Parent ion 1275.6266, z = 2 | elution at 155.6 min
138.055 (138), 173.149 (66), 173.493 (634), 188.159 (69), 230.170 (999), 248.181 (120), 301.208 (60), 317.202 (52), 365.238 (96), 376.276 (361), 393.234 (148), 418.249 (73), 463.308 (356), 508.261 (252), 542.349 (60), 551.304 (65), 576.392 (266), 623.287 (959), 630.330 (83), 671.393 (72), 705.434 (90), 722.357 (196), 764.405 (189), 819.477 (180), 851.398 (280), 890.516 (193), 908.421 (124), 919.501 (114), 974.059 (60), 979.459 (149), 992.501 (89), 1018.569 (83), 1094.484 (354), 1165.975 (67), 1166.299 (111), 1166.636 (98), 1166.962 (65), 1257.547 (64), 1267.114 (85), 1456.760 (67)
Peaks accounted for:
y1: 376.276
y2: 463.308
y3: 576.392
y4: 705.434
y5: 819.477
y6: 890.516
y7: 1018.569
y10: 1456.760
b1: 393.234
b2: 508.261
b3: 623.287
b4: 722.357
b5: 851.398
b6: 908.421
b7: 979.459
b8: 1094.484
b9: 1257.547
a1: 365.238
p-NH3^2+: 1267.114
tag ion: 230.170
Proposed peptide: (+229.16)-YDDVEGAN(+0.98)YFQQANELSK(+229.16)
Est. probability: 0.99
Molecular formula: C107[13C]8H170N24[15N]2O39
Matched intensity: 70%
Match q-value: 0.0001
Observed mass: 2549.239 Da

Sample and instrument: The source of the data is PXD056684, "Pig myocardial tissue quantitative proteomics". The material is from Sus scrofa domesticus. The sample: strain: Large White; material: myocardial tissue. The proteins underwent trypsin digestion. Run on Orbitrap Fusion, fragmented with HCD.